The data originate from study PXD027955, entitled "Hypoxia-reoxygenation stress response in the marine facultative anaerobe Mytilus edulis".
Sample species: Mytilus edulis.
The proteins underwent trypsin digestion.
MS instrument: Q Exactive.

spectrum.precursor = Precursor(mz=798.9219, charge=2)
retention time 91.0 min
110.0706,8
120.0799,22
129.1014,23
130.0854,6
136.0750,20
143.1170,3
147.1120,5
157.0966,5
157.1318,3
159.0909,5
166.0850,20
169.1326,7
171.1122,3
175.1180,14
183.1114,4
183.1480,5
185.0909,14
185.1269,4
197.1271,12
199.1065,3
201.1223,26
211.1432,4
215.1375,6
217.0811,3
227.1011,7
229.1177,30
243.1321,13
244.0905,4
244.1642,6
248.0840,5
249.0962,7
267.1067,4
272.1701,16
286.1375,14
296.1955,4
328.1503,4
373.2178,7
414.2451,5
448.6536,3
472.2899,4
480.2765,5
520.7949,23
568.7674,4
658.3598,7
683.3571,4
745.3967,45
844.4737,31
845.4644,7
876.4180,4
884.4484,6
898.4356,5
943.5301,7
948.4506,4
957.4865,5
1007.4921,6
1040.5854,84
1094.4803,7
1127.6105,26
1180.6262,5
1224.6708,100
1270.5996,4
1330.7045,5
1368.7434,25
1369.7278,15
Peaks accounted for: 157.0966 = int(SP-CO), 159.0909 = imm(W), 169.1326 = int(PV-CO), 171.1122 = int(TP-CO), 175.1180 = y1, 185.0909 = int(SP), 197.1271 = int(PV), 199.1065 = int(TP), 201.1223 = a2, 229.1177 = b2, 272.1701 = y2, 286.1375 = b3, 296.1955 = int(PVV), 373.2178 = y3, 472.2899 = y4, 480.2765 = int(PSPVV), 520.7949 = y9++, 658.3598 = y5, 745.3967 = y6, 844.4737 = y7, 943.5301 = y8, 1040.5854 = y9, 1127.6105 = y10, 1224.6708 = y11
Putative peptide: VEGSPSPVVSWVTPR [99%]
PTMs: none
Formula: C72H113N19O22
Monoisotopic mass: 1595.8308 Da
Mass error: -0.9 ppm
Backbone bonds with an ion: 13 of 14
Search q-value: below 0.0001
Protein: Ig-like domain-containing protein (MEDL_61772, A0A8S3V8H0)
Residues: 207-221
Order not shown by the fragments: V1-E2